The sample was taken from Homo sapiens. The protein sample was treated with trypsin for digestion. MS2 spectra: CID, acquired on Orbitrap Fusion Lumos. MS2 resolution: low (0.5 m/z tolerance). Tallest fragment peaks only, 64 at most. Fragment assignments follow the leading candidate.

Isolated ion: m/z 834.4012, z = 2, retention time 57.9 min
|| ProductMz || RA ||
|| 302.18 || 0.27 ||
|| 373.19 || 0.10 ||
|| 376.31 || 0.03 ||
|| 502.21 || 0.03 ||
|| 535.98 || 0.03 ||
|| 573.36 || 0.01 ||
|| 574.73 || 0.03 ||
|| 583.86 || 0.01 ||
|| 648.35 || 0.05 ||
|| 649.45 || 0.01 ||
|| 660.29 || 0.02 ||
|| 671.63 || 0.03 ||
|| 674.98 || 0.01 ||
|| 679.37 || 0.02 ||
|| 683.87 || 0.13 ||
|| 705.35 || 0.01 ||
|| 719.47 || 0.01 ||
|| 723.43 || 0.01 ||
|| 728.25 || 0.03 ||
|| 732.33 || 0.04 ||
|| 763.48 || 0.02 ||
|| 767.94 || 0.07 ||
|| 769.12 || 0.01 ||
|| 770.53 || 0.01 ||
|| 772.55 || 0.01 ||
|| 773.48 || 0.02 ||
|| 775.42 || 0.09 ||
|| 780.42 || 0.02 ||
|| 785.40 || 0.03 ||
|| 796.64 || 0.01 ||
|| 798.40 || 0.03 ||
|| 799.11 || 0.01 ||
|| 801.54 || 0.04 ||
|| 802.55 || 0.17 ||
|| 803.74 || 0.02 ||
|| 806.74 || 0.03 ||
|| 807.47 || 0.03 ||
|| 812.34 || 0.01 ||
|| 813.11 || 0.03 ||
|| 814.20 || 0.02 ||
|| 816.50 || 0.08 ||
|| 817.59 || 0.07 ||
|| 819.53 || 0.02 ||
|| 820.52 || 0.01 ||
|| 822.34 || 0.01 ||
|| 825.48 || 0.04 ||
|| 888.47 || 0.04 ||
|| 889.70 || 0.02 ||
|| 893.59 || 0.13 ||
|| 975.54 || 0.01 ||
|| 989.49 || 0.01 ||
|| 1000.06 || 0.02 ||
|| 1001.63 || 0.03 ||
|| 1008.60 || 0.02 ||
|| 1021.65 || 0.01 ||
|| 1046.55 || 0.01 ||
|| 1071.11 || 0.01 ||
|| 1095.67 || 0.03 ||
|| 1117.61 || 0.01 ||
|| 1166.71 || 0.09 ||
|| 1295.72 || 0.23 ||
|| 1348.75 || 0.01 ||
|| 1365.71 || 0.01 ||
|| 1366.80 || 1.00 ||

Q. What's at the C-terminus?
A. D, that is, aspartate.

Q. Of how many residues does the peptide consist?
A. The peptide has 14 residues.

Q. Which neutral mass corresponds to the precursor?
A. The value is 1666.788 Da, the product of (m/z − 1.00728) and 2.

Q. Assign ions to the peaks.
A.
302.18 y3
373.19 y4
502.21 y5
573.36 y6
679.37 b4
763.48 b5-NH3
775.42 y8
780.42 b5
825.48 precursor-H2O^2+
888.47 y9
893.59 b6
1008.60 b7
1095.67 b8
1166.71 b9
1295.72 b10
1366.80 b11

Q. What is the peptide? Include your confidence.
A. (tmt)-SAYQTIDSAEAPAD
Certainty: very strong
Not ruled out: n/a

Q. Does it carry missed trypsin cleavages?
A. Missed sites: 0.

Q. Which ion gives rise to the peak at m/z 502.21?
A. The ion y5 accounts for m/z 502.21: the last 5 residues (EAPAD), charge 1+.

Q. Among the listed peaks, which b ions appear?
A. b4, b5, b6, b7, b8, b9, b10 and b11.

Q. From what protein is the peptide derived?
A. Type-1 angiotensin II receptor-associated protein (AGTRAP, Q6RW13), residues 131 to 144.